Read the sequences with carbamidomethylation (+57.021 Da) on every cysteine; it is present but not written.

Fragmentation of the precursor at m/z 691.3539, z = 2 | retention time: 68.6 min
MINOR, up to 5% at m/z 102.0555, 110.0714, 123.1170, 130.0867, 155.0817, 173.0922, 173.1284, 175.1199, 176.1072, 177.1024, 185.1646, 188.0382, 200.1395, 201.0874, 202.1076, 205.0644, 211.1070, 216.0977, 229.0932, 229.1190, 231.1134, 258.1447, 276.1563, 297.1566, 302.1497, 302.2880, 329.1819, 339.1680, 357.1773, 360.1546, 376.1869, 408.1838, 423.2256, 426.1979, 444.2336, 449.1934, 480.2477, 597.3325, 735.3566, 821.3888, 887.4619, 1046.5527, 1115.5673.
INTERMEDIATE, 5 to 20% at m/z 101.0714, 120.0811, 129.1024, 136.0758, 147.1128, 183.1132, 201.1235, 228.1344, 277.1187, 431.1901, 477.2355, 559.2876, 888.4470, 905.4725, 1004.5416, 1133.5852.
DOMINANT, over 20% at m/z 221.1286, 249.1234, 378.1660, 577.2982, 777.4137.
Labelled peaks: y1 +K = 147.1128, y2 +E = 276.1563, y3 +F = 423.2256, y4 +G = 480.2477, y5 +P = 577.2982, y7 +SL = 777.4137, y8 +Q = 905.4725, y9 +V = 1004.5416, y10 +E = 1133.5852, b2 +TF = 249.1234, b3 +E = 378.1660, b4 +V = 477.2355, y1-H2O = 129.1024, y1-NH3 = 130.0867, y2-H2O = 258.1447, y5-H2O = 559.2876, y8-H2O = 887.4619, y8-NH3 = 888.4470, y8-H2O 2+ = 444.2336, y10-H2O = 1115.5673, b2-H2O = 231.1134, b3-H2O = 360.1546, a2 = 221.1286, int(PG) = 155.0817, int(SL-CO) = 173.1284, int(SL-H2O) = 183.1132, int(VQ-CO) = 200.1395, int(SL) = 201.1235, int(EV-H2O) = 211.1070, int(QS) = 216.0977, int(VQ) = 228.1344, int(EV) = 229.1190, int(FE) = 277.1187, int(PGF) = 302.1497, int(QSL) = 329.1819, int(EVQ-H2O) = 339.1680, int(EVQ) = 357.1773, int(FEV) = 376.1869, int(PGFE) = 431.1901, immonium Q = 101.0714, immonium E = 102.0555, immonium F = 120.0811
First choice: TFEVQSLPGFEK (prob. 0.99)
Molecular formula: C64H96N14O20 | Monoisotopic mass: 1380.6925 Da | From protein: NAD(P)-binding domain-containing protein (Esi_0120_0054, D7FIH3) | Position in protein: 854-865 | Protein's organism: Ectocarpus siliculosus | Precursor neutral mass: 1380.693 Da

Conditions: The sample was prepared from Ectocarpus siliculosus. Recorded for this sample: strain: Ec32; material: histones from isolated nuclei; extract: acid-extracted histones, SDS-PAGE gel band, protease digest. Digested with trypsin. The peptide ions were fragmented by HCD; the mass spectrometer was Q Exactive HF-X.